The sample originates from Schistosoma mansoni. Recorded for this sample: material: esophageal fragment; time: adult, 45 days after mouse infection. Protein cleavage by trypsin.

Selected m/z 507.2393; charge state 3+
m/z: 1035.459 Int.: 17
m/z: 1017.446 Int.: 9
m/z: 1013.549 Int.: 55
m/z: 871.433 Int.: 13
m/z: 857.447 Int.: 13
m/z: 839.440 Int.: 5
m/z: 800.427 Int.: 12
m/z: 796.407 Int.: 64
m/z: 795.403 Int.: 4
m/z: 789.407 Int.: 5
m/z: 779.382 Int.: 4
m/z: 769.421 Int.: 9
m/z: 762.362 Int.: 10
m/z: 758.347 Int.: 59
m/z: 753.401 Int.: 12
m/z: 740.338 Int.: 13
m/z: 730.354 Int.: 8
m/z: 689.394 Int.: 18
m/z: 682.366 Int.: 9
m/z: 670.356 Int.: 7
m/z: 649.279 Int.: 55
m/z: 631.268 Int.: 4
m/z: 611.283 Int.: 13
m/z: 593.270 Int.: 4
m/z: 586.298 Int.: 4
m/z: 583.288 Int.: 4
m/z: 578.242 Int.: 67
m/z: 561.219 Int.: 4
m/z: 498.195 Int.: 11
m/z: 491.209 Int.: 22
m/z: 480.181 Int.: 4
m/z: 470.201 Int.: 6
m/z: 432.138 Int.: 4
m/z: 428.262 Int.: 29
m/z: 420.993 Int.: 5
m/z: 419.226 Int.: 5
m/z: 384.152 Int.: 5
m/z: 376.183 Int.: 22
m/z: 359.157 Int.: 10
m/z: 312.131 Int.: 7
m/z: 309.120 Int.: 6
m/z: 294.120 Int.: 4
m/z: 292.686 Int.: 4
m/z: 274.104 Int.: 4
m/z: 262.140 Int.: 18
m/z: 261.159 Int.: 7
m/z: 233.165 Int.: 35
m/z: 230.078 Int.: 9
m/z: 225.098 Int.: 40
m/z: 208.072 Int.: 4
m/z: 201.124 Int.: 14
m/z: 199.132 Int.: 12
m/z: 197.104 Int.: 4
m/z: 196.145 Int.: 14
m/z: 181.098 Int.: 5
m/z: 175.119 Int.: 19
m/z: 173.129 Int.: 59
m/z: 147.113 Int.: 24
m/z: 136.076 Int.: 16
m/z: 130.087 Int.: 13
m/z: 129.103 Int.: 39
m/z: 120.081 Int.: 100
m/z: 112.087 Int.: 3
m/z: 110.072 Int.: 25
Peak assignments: 147.113 (y1) | 262.140 (y2) | 376.183 (y3) | 491.209 (y4) | 578.242 (y5) | 649.279 (y6) | 762.362 (y7) | 1035.459 (y10) | 261.159 (b2) | 758.347 (b7) | 871.433 (b8) | 129.103 (y1-H2O) | 130.087 (y1-NH3) | 359.157 (y3-NH3) | 561.219 (y5-NH3) | 631.268 (y6-H2O) | 1017.446 (y10-H2O) | 740.338 (b7-H2O) | 233.165 (a2) | 730.354 (a7) | 173.129 (IS-CO internal) | 197.104 (SH-CO internal) | 201.124 (IS internal) | 225.098 (SH internal) | 230.078 (DN internal) | 274.104 (SGE internal) | 294.120 (SHS-H2O internal) | 312.131 (SHS internal) | 432.138 (SDND internal) | 110.072 (imm. H) | 120.081 (imm. F)
Top candidate: FISHSGELASDNDK - 0.99
Formula: C64H98N18O25; Calculated mass: 1518.6951 Da; Share of listed intensity explained: 65%; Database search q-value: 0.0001; Protein: CSN8_PSD8_EIF3K domain-containing protein (G4VAX2); Location: 171-184; Precursor neutral mass: 1518.696 Da